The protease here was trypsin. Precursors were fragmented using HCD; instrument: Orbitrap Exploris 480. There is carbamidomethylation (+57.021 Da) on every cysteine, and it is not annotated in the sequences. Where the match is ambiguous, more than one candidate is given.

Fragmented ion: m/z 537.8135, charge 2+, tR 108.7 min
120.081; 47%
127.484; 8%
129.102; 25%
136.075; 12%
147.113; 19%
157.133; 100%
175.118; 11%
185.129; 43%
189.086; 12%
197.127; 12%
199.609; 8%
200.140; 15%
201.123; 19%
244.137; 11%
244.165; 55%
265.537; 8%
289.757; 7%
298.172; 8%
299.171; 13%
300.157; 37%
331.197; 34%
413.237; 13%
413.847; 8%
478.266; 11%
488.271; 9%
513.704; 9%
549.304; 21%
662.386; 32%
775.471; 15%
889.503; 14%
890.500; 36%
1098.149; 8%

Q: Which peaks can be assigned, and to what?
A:
147.113	y1+
244.165	y2+
331.197	y3+
478.266	y4+
549.304	y5+
662.386	y6+
775.471	y7+
890.500	y8+
185.129	b2+
300.157	b3+
413.237	b4+
129.102	y1-H2O+
157.133	a2+
120.081	imm F

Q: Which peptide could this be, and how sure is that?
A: ALN(deam)ILAFSPK, probability 0.99

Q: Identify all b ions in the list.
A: b2, b3 and b4.

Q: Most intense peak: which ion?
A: The peak at m/z 157.133 comes from a2+, that is, the first 2 residues (AL), charge 1+, minus CO.